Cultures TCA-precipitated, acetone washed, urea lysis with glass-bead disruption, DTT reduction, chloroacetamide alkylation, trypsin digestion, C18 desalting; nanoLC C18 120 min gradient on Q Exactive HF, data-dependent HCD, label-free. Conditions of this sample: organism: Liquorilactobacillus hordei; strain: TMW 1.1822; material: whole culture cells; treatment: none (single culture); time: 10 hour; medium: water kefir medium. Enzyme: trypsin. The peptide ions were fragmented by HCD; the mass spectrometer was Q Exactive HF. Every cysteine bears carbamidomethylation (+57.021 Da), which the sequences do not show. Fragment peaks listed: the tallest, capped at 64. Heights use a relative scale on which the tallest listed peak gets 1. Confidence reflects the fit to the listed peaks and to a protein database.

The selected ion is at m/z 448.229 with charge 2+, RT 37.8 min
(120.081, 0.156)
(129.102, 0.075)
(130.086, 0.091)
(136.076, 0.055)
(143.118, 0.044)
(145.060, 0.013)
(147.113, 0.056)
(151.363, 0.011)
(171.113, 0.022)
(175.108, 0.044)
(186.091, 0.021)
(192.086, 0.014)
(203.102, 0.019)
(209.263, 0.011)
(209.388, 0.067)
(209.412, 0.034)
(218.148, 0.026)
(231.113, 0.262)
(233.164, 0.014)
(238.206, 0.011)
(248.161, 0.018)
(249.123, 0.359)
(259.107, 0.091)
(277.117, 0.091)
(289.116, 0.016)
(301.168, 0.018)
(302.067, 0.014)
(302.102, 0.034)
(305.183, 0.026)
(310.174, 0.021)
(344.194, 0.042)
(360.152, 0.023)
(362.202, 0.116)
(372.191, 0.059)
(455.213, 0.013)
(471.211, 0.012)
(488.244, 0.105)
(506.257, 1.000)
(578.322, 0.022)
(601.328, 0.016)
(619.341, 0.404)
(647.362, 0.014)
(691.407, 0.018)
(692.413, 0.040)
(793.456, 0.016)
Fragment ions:
  147.11 y1 +K
  218.15 y2 +A
  305.18 y3 +S
  362.20 y4 +G
  506.26 y6 +GS
  619.34 y7 +L
  310.17 y7^2+
  277.12 b2 +EF
  129.10 y1-H2O
  130.09 y1-NH3
  344.19 y4-H2O
  488.24 y6-H2O
  601.33 y7-H2O
  301.17 y7-H2O^2+
  259.11 b2-H2O
  372.19 b3-H2O
  249.12 a2
  143.12 int. LG-CO
  145.06 int. GS
  171.11 int. LG
  289.12 int. GSGS
  120.08 F immonium
Best match: EFLGSGSAK
Conf.: near certain
Next best: n/a
Chemical formula: C39H62N10O14 | Calculated mass: 894.4447 Da | Explained intensity: 78% | Cleavages seen: 6 of 8 | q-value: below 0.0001 | Organism: Liquorilactobacillus hordei | Measured neutral mass: 894.443 Da | Residues the ladder does not order: E1-F2, G4-S5